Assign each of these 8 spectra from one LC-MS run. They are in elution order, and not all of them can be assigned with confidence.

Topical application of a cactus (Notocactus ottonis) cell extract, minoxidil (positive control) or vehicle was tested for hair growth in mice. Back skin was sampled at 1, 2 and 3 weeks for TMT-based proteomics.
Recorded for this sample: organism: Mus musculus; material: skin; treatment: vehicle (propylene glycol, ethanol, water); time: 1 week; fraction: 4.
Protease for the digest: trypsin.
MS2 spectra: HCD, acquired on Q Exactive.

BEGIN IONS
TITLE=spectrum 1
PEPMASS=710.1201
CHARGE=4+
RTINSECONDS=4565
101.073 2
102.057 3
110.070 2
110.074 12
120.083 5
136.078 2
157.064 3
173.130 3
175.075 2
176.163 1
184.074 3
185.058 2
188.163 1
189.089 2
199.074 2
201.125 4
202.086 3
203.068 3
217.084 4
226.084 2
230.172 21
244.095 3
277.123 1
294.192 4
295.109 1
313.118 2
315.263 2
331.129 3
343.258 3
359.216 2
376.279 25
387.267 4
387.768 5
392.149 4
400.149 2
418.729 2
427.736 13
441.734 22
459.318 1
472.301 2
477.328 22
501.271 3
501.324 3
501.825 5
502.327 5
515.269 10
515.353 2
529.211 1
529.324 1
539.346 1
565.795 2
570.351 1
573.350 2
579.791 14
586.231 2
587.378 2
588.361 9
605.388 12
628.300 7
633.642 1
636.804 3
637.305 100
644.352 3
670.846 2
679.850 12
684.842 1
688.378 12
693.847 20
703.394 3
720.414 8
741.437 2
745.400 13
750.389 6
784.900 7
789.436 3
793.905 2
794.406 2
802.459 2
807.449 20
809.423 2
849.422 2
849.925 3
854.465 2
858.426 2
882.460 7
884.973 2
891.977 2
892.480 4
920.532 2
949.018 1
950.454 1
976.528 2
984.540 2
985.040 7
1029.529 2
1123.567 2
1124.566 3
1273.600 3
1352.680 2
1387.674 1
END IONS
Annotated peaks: immonium Q 101.073, immonium E 102.057, immonium H 110.074, immonium F 120.083, LS-CO internal 173.130, SD-CO internal 175.075, NS-H2O internal 184.074, SD-H2O internal 185.058, TD-CO internal 189.089, TD-H2O internal 199.074, LS internal 201.125, NS internal 202.086, SD internal 203.068, TD internal 217.084, EN-H2O internal 226.084, tag ion 230.172, EN internal 244.095, FE internal 277.123, y3-H2O++ 294.192, SEN-H2O internal 313.118, SEN internal 331.129, b1 359.216, y1 376.279, FED internal 392.149, b6++ 441.734, y2-H2O 459.318, b2 472.301, y2 477.328, b7++ 515.269, HFED internal 529.211, b3 573.350, b8++ 579.791, y3-H2O 587.378, y3-NH3 588.361, y3 605.388, b9-H2O++ 628.300, b9++ 637.305, b10-H2O++ 684.842, b4 688.378, b10++ 693.847, y4-NH3 703.394, y4 720.414, b5 745.400, b11++ 750.389, b12-H2O++ 784.900, y5-H2O 789.436, b12++ 793.905, b12++ iso1 794.406, y5 807.449, b13-H2O++ 849.422, b13-H2O++ iso1 849.925, a6 854.465, b13++ 858.426, b6 882.460, y6 920.532, b15-NH3++ 950.454, b7 1029.529, b9 1273.600
Match: [TMT6plex]-ELTDGHFEDILSENSISDQTK[TMT6plex] picked at isotope +1
Estimated confidence: 99%

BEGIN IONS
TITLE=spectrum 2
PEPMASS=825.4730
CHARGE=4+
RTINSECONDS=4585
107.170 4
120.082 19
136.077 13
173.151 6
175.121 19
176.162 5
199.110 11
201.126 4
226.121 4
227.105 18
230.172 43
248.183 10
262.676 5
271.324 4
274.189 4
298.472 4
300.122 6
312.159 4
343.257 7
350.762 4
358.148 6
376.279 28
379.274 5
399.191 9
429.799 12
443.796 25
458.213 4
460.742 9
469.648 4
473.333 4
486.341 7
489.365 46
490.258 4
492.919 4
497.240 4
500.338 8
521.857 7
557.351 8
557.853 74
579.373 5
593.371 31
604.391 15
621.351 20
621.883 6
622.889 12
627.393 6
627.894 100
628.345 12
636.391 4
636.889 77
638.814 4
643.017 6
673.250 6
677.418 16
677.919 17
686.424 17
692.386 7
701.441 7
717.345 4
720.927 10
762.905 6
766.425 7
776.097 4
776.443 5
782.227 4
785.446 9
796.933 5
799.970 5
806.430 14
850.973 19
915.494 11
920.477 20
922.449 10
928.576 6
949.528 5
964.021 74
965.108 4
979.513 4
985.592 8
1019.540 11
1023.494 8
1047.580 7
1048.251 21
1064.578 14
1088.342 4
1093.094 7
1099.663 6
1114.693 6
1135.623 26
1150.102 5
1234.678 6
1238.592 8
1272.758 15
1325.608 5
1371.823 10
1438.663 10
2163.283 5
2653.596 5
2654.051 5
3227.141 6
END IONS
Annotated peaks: PE-CO internal 199.110, PQ internal 226.121, PE internal 227.105, tag ion 230.172, b1 343.257, b2++ 350.762, PEM internal 358.148, y1 376.279, b3++ 379.274, b4++ 443.796, y2 489.365, b5++ 500.338, b6++ 557.853, b7++ 593.371, y3 604.391, y9++ 627.894, b8++ 636.889, y15+++ 643.017, b9-H2O++ 677.418, b9-H2O++ iso1 677.919, b9++ 686.424, y11++ 720.927, y12-H2O++ 776.443, y12++ 785.446, y13++ 850.973, y14++ 915.494, y6 928.576, y15++ 964.021, y7 985.592, b6 1114.693, y19++ 1150.102, b8 1272.758, b9 1371.823
Match: [TMT6plex]-LK[TMT6plex]GEIDASVPEMEADLRGPQVDIK[TMT6plex] picked at isotope +1
Estimated confidence: 99%

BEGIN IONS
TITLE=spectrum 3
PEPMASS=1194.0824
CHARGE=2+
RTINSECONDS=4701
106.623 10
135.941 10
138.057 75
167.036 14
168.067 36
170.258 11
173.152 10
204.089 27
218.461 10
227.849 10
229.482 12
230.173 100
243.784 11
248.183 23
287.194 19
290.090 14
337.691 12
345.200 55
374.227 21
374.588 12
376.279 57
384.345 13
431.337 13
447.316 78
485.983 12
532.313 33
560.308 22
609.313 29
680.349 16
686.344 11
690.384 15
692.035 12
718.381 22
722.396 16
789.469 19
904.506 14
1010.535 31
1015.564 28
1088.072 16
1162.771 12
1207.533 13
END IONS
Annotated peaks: tag ion 230.173, b1 287.194, b2 374.227, y1 376.279, y2 447.316, a3 532.313, b3 560.308, a5 690.384, b5 718.381, y5 789.469, y6 904.506, b9 1207.533
Match: [TMT6plex]-GSWGTVC[Carbamidomethyl]DDSWDLNDAK[TMT6plex] picked at isotope +3
Estimated confidence: 99%

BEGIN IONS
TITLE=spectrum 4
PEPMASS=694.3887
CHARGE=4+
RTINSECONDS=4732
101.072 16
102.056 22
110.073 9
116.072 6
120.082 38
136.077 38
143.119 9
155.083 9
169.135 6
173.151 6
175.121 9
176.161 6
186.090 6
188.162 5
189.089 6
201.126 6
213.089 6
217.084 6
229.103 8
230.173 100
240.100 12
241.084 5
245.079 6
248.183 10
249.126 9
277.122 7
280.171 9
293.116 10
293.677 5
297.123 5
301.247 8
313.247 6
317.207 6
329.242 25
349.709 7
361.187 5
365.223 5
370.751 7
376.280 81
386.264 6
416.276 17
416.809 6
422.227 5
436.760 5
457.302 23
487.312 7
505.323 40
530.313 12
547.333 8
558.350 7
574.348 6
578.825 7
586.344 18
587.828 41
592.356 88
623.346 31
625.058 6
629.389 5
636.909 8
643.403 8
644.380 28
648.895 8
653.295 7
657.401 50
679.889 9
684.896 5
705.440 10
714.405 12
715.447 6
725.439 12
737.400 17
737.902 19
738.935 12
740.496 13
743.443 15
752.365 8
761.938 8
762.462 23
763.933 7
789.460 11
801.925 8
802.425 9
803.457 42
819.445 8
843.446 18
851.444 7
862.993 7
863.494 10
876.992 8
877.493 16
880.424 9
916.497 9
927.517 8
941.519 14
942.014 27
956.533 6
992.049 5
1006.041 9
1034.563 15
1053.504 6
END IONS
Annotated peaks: immonium Q 101.072, immonium E 102.056, immonium F 120.082, immonium Y 136.077, QG internal 186.090, SE-CO internal 189.089, LS internal 201.126, SE internal 217.084, tag ion 230.173, EF-CO internal 249.126, EF internal 277.122, YE internal 293.116, a1 301.247, b1 329.242, y1 376.280, y6-H2O++ 436.760, b2 457.302, y2-H2O 487.312, y2 505.323, a3 558.350, y3-H2O 574.348, b3 586.344, y3 592.356, b7++ 657.401, y4 705.440, b4 714.405, b8++ 738.935, y5 762.462, b9++ 803.457, b5 843.446, b10++ 876.992, b10++ iso1 877.493, b11++ 941.519, b11++ iso1 942.014, b6 956.533
Match: [TMT6plex]-VQEQELK[TMT6plex]YEFEQGLSEK[TMT6plex] picked at isotope +3
Estimated confidence: 60%
Other contenders: [TMT6plex]-VQEQELK[TMT6plex]YEFEQ[Deamidated]GLSEK[TMT6plex] picked at isotope +2 - 35%

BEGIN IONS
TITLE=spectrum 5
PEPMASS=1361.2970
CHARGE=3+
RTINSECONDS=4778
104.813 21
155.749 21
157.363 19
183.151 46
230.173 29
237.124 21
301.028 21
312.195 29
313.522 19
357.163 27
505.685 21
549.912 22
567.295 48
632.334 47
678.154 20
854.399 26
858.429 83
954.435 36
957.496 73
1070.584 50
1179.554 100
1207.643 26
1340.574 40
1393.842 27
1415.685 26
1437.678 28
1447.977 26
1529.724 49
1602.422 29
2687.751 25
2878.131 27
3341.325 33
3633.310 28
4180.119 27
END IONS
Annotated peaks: tag ion 230.173, PIT internal 312.195, C[Carbamidomethyl]PV internal 357.163, y5 567.295, b3 632.334, b5 858.429, y10 954.435, b6 957.496, b7 1070.584, y12 1179.554, b10 1415.685, b11 1529.724
Match: [TMT6plex]-IEC[Carbamidomethyl]PEVLNC[Carbamidomethyl]ANPITPTGEC[Carbamidomethyl]C[Carbamidomethyl]PVC[Carbamidomethyl]PQTGGGDTSFGR picked at isotope +2
Estimated confidence: 90%

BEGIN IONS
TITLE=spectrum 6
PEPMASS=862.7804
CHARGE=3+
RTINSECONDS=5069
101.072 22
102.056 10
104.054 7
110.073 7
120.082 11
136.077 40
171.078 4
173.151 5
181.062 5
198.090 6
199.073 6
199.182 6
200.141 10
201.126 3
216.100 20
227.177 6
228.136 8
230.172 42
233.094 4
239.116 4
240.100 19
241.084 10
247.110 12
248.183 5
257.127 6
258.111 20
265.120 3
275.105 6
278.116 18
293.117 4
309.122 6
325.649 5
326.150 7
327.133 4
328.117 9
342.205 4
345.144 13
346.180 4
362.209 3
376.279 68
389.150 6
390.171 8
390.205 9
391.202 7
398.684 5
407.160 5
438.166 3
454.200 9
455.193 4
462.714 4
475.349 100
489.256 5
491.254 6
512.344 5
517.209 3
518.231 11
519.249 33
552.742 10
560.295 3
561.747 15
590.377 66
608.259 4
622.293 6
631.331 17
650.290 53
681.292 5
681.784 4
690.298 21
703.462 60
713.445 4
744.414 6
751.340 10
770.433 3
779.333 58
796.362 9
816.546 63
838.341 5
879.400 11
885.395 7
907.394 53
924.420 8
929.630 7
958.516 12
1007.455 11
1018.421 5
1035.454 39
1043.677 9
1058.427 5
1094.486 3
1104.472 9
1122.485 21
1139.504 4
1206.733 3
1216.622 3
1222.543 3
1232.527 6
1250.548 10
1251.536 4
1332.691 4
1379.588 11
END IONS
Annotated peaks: immonium Q 101.072, immonium E 102.056, immonium M 104.054, immonium Y 136.077, QS-H2O internal 198.090, IL-CO internal 199.182, NI-CO internal 200.141, QS internal 216.100, IL internal 227.177, NI internal 228.136, tag ion 230.172, EQ-H2O internal 240.100, QQ internal 257.127, EQ internal 258.111, EY-CO internal 265.120, EY-H2O internal 275.105, YN internal 278.116, EY internal 293.117, SQE-H2O internal 327.133, LLD internal 342.205, SQE internal 345.144, a1 362.209, y1 376.279, MEQ internal 389.150, b1 390.205, YNI internal 391.202, EYN internal 407.160, y2 475.349, a2 491.254, MEQQ internal 517.209, b2 519.249, y3 590.377, a3 622.293, b3 650.290, y4 703.462, a4 751.340, b4 779.333, y5 816.546, a5 879.400, b5 907.394, y6 929.630, a6 1007.455, b6-NH3 1018.421, b6 1035.454, y7 1043.677, a7 1094.486, b7-H2O 1104.472, b7 1122.485, y8 1206.733, a8 1222.543, b8-H2O 1232.527, b8 1250.548, b9 1379.588
Match: [TMT6plex]-C[Carbamidomethyl]EMEQQSQEYNILLDVK[TMT6plex] picked at isotope +1
Estimated confidence: 99%

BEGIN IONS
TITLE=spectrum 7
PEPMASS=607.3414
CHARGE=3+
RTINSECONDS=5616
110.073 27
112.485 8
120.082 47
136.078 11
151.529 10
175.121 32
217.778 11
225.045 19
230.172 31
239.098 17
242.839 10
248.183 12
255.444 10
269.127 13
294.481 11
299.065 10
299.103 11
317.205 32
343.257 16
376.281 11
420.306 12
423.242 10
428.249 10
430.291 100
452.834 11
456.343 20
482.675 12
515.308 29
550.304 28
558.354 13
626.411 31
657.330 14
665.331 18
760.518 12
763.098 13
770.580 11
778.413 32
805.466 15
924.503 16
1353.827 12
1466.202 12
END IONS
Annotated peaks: immonium F 120.082, y1 175.121, tag ion 230.172, b1 317.205, b2 430.291, y4 550.304, b4 626.411, y5 665.331, y6 778.413, b7-H2O 924.503
Match: [TMT6plex]-SLPVNDSVLDVFER picked at isotope +1
Estimated confidence: 99%

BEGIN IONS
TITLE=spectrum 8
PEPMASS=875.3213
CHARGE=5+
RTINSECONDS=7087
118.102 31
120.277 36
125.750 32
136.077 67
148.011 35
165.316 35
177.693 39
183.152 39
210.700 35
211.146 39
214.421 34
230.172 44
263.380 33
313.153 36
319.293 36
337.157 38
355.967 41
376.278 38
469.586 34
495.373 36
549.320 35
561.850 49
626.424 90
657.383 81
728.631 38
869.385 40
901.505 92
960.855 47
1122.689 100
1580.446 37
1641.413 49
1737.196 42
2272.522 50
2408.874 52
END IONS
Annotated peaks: immonium Y 136.077, tag ion 230.172, PNT internal 313.153, y1 376.278, y8++ 561.850, y3 626.424, b4 657.383, b6 901.505, y8 1122.689
Match: [TMT6plex]-LAQDPFPLYPGELLEK[TMT6plex]DITPLQVVLPNTALHLK[TMT6plex] picked at isotope +2
Estimated confidence: 55%